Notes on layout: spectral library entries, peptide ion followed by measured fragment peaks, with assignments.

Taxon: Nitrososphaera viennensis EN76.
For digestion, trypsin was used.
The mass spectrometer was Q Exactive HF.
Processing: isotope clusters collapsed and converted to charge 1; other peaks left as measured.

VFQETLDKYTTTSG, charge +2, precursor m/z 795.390
120.081 = 66% [imm F]
129.103 = 27%
136.076 = 28% [imm Y]
141.102 = 6%
145.061 = 8% [y2-H2O]
147.113 = 9%
155.118 = 11%
161.092 = 12% [int(TS-CO)]
163.071 = 58% [y2]
165.103 = 10%
169.098 = 7%
171.076 = 8% [int(TS-H2O)]
175.108 = 11% [int(TT-CO)]
175.119 = 9%
185.092 = 14% [int(TT-H2O)]
186.124 = 8%
187.071 = 26%
187.108 = 18%
187.144 = 7%
189.087 = 30% [int(TS)]
200.140 = 6%
201.088 = 7%
202.082 = 6%
203.103 = 18% [int(TT)]
210.684 = 16%
219.117 = 19%
219.149 = 100% [a2]
226.119 = 6%
228.098 = 7%
229.083 = 8%
230.114 = 9% [int(QE-CO)]
240.098 = 7% [int(QE-H2O)]
241.082 = 7%
241.118 = 7%
244.130 = 11% [int(DK)]
246.109 = 7% [y3-H2O]
247.111 = 7%
247.144 = 46% [b2]
258.108 = 40% [int(QE)]
264.119 = 34% [y3]
276.134 = 39% [int(FQ)]
286.140 = 45%
288.119 = 8%
298.140 = 7%
329.145 = 7%
330.166 = 6% [int(TLD)]
341.146 = 8% [int(QET-H2O)]
359.156 = 8% [int(QET)]
375.203 = 38% [b3]
376.154 = 8%
405.177 = 19% [int(FQE)]
430.195 = 7%
441.162 = 9%
449.202 = 6%
504.249 = 16% [b4]
564.274 = 9%
569.257 = 10%
577.296 = 7% [a5]
587.279 = 7% [b5-H2O]
605.293 = 11% [b5]
621.325 = 13%
654.310 = 7%
700.367 = 7% [b6-H2O]
710.339 = 7%
718.378 = 8% [b6]
720.352 = 8%
721.354 = 12%
722.369 = 14%
733.869 = 6%
757.372 = 21% [y7]
777.894 = 13%
787.400 = 6%
805.411 = 8% [a7]
823.415 = 7%
833.403 = 13% [b7]
848.409 = 9%
849.414 = 13%
851.413 = 7%
872.404 = 12% [y8]
905.475 = 9%
934.464 = 11%
962.441 = 8%
963.453 = 25%
985.485 = 23% [y9]
1000.482 = 10%
1050.499 = 6%
1062.519 = 6%
1076.541 = 9%
1086.530 = 33% [y10]
1104.561 = 10%
1124.558 = 24% [b9]
1191.564 = 26%
1197.574 = 7% [y11-H2O]
1207.598 = 8% [b10-H2O]
1215.575 = 26% [y11]
1225.608 = 13% [b10]
1304.648 = 11%
1325.623 = 24% [y12-H2O]
1510.754 = 18%
1591.740 = 22%
Estimated confidence: 99%

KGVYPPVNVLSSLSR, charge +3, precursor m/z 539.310
120.081 = 2%
129.102 = 4%
136.076 = 4% [imm Y]
141.102 = 2%
147.112 = 1%
149.045 = 1%
158.092 = 2% [y1-NH3]
158.964 = 10%
167.055 = 4%
169.053 = 1%
169.097 = 2% [b2-NH3]
169.133 = 1%
173.129 = 2% [int(LS-CO)]
175.119 = 8% [y1]
183.112 = 1% [int(LS-H2O)]
185.165 = 3%
186.124 = 8% [b2]
187.108 = 1%
201.124 = 2% [int(LS)]
214.118 = 2% [int(VN)]
215.139 = 1%
223.063 = 1%
245.124 = 5% [y2-NH3]
247.144 = 1%
262.151 = 4% [y2]
270.145 = 2% [int(LSS-H2O)]
283.048 = 2%
285.192 = 1% [b3]
288.156 = 1% [int(LSS)]
294.181 = 1% [int(PPV)]
299.061 = 7%
299.078 = 1%
300.062 = 8%
301.058 = 16%
311.172 = 2% [int(PVN)]
357.721 = 1%
358.208 = 1% [y3-NH3]
360.027 = 1%
361.026 = 4%
375.235 = 7% [y3]
403.851 = 18%
408.225 = 10% [int(PPVN)]
416.037 = 1%
417.035 = 4%
417.207 = 1%
418.034 = 6%
420.261 = 2% [a4]
443.845 = 2%
448.255 = 31% [b4]
462.267 = 22% [y4]
463.777 = 2%
479.299 = 2%
501.815 = 2%
506.107 = 2%
507.292 = 4% [int(PPVNV)]
517.313 = 1% [a5]
519.827 = 3%
531.289 = 4% [y5-H2O]
545.308 = 41% [b5]
549.299 = 100% [y5]
561.297 = 1%
571.285 = 1%
642.361 = 17% [b6]
644.370 = 6% [y6-H2O]
662.383 = 66% [y6]
692.410 = 1%
713.435 = 3% [a7]
741.431 = 28% [b7]
761.451 = 12% [y7]
838.447 = 9% [b8-NH3]
855.473 = 66% [b8]
875.495 = 21% [y8]
926.544 = 4% [a9]
937.516 = 2% [b9-NH3]
954.540 = 33% [b9]
1078.624 = 3%
1168.670 = 3% [y11]
Estimated confidence: 99%